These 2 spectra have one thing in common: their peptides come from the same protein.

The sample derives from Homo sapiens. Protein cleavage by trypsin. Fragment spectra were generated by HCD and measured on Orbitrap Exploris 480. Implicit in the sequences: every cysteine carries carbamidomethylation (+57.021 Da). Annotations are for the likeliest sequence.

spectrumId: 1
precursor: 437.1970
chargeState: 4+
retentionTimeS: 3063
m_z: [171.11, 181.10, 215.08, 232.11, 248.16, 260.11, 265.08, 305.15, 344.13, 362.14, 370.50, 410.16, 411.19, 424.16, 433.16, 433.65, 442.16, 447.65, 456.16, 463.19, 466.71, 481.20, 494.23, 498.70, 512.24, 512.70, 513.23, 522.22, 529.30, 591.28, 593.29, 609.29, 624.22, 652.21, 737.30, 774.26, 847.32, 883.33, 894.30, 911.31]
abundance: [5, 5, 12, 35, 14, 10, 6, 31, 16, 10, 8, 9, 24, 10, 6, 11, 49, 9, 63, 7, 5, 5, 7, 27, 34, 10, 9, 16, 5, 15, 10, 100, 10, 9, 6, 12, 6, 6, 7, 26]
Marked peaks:
* 248.16 = y(2) +TK
* 411.19 = y(3) +M[Dioxidation]
* 512.24 = y(4) +T
* 609.29 = y(5) +P
* 305.15 = y(5)^2+
* 260.11 = b(2) +CV
* 774.26 = b(6)
* 911.31 = b(7) +H
* 456.16 = b(7)^2+
* 512.70 = b(8)^2+ +L
* 494.23 = y(4)-H2O
* 591.28 = y(5)-H2O
* 232.11 = a(2)
* 265.08 = int. TM[Dioxidation]
* 344.13 = int. PTM[Dioxidation]-H2O
* 362.14 = int. PTM[Dioxidation]
* 463.19 = int. PTM[Dioxidation]T
Candidate: CVDDHM[Oxidation]HLIPTM[Dioxidation]TK - fairly confident, 90%

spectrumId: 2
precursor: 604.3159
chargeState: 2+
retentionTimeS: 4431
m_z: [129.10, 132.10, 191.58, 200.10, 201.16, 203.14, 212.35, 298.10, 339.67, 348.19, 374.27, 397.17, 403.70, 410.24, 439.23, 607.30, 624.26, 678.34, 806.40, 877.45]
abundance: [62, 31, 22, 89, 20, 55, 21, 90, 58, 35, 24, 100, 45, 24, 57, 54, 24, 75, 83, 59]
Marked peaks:
* 132.10 = y(1) +L
* 203.14 = y(2) +A
* 298.10 = b(2) +CH
* 397.17 = b(3) +V
* 607.30 = b(5) +PL
* 678.34 = b(6) +A
* 339.67 = b(6)^2+
* 806.40 = b(7) +Q
* 403.70 = b(7)^2+
* 877.45 = b(8) +A
* 439.23 = b(8)^2+
* 200.10 = int. AQ
* 410.24 = int. PLAQ
Candidate: CHVPLAQAQAL - confident, 99%

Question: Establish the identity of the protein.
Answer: Protein FAM136A (FAM136A, Q96C01).

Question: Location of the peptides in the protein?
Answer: CHVPLAQAQAL (57-67), CVDDHMHLIPTMTK (114-127).

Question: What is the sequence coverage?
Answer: Coverage 18% (25/138 residues).